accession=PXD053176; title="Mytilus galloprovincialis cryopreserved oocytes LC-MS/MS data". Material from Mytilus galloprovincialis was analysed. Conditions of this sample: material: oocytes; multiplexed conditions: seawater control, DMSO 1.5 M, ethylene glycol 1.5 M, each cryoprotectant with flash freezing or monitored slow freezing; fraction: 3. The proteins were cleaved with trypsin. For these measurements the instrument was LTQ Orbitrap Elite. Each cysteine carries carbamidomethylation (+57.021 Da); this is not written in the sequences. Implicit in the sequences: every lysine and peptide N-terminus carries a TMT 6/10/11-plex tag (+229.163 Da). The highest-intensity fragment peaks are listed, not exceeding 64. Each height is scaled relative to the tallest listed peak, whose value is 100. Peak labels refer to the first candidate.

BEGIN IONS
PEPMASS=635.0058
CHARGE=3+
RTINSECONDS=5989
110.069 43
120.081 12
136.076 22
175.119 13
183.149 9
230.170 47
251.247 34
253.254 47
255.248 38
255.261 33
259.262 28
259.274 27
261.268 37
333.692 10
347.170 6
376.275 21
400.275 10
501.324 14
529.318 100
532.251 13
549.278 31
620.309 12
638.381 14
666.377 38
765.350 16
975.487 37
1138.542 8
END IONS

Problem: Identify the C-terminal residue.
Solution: Arginine, symbol R.

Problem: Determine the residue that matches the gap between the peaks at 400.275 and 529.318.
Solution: The interval measures 129.043 and matches glutamate (E), residue mass 129.043.

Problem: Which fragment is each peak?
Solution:
175.119: y1
549.278: y5
765.350: y7
975.487: y9
1138.542: y10
400.275: b2
529.318: b3
666.377: b4
333.692: b4++
532.251: y5-NH3
501.324: a3
638.381: a4
110.069: Imm-H
136.076: Imm-Y
230.170: cleaved tag

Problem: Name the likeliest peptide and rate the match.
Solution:
* IGEHVYPLSEPGGYR (90%)

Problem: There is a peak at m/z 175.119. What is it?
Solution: The peak at m/z 175.119 is y1: the last residue (R), charge 1+.

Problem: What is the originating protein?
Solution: Uncharacterized protein (MGAL_10B008643, A0A8B6CSX2), residues 338 to 352.

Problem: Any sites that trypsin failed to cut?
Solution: It has none.

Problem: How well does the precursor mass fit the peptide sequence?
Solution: The mass error is +6.2 ppm, as the calculated m/z is 635.0019.